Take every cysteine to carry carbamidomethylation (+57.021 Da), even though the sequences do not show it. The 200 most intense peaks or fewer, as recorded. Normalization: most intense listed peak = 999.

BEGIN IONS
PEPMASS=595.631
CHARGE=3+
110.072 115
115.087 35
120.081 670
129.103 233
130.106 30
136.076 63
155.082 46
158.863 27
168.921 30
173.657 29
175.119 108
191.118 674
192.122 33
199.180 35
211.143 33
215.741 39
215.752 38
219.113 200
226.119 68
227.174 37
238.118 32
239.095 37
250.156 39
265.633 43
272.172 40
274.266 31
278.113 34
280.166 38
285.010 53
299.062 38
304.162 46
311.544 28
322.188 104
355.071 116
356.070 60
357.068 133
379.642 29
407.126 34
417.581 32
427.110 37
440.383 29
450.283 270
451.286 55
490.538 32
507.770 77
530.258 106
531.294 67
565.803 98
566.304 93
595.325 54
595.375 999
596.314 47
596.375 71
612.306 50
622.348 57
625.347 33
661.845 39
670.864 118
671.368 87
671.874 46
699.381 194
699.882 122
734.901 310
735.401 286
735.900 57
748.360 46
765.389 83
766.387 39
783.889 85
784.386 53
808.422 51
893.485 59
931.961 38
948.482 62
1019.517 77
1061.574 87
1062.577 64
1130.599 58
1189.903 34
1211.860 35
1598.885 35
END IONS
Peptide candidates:
  AFAGPLS[Phospho]PAKAEDFRK 99%
Modifications: phosphorylation on S7 | Elemental formula: C78H122N21O25P | Theoretical neutral mass: 1783.8658 Da | Cleavages seen: 5 of 15 | Protein: Ankyrin repeat and LEM domain-containing protein 2 (ANKLE2, Q86XL3) | Organism: Homo sapiens | Residues whose order the peaks leave open: A1-F2, A3-S7, P8-A9, A11-D13, F14-K16
Assignments: 120.081 imm(F), 129.103 y1-H2O, 130.106 y1-H2O+i, 155.082 int GP, 191.118 a2, 192.122 a2+i, 211.143 int PL, 219.113 b2, 226.119 int AGP, 450.283 y3, 451.286 y3+i, 531.294 y9²⁺, 565.803 y10-H3PO4²⁺, 566.304 y10-H3PO4²⁺+i, 612.306 int PAKAED, 622.348 y11-H3PO4²⁺, 670.864 y12-H3PO4²⁺, 671.368 y12-H3PO4²⁺+i, 671.874 y12-H3PO4²⁺+2i, 699.381 y13-H3PO4²⁺, 699.882 y13-H3PO4²⁺+i, 734.901 y14-H3PO4²⁺, 735.401 y14-H3PO4²⁺+i, 735.900 y14-H3PO4²⁺+2i, 765.389 y6, 766.387 y6+i, 783.889 y14²⁺, 784.386 y14²⁺+i, 893.485 y7, 1061.574 y9, 1062.577 y9+i, 1130.599 y10-H3PO4

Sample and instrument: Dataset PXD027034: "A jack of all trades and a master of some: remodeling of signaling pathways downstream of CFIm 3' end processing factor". Organism: Homo sapiens. Data were collected on Q Exactive HF.